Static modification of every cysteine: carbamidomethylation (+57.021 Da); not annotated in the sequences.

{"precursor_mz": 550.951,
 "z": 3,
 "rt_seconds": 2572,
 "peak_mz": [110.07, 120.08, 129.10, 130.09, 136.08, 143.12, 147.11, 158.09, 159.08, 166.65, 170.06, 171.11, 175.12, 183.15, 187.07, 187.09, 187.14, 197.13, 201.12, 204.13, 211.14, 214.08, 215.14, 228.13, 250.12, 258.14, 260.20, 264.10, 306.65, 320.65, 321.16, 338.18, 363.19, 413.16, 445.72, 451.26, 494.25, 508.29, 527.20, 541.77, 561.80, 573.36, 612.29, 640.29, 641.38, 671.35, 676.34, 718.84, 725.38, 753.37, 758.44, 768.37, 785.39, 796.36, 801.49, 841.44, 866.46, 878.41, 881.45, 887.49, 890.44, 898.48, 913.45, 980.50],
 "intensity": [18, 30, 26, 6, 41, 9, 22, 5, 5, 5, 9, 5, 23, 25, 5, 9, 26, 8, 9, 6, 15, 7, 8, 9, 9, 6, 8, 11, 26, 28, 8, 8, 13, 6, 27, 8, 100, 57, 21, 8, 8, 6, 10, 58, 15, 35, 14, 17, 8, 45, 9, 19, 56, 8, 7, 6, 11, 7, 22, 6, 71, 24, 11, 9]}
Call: [+43.0058]-MTHNLLLNYGLYR
Est. probability: 99%
Molecular formula: C74H115N21O20S
Theoretical neutral mass: 1649.8348 Da
Matched peaks: {"imm H": 110.07, "imm Y": 136.08, "int(GL-CO)": 143.12, "y1-NH3": 158.09, "int(GL)": 171.11, "y1": 175.12, "int(NL)": 228.13, "b4++": 264.10, "b5++": 320.65, "y2-NH3": 321.16, "y2": 338.18, "b3": 413.16, "y3": 451.26, "y4": 508.29, "b4": 527.20, "a5": 612.29, "b5": 640.29, "y5": 671.35, "a6": 725.38, "b6": 753.37, "y6-NH3": 768.37, "y6": 785.39, "b7": 866.46, "y7-NH3": 881.45, "y7": 898.48, "b8": 980.50}

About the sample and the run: The sample is from Homo sapiens. Recorded for this sample: clinical group: histologically normal; time: fetal; material: heart; extract: SDS-PAGE gel protein fractionation; method: gel fractionation, LTQ Orbitrap Velos; fraction: 09. The peptides result from digestion with trypsin. Ions fragmented via HCD.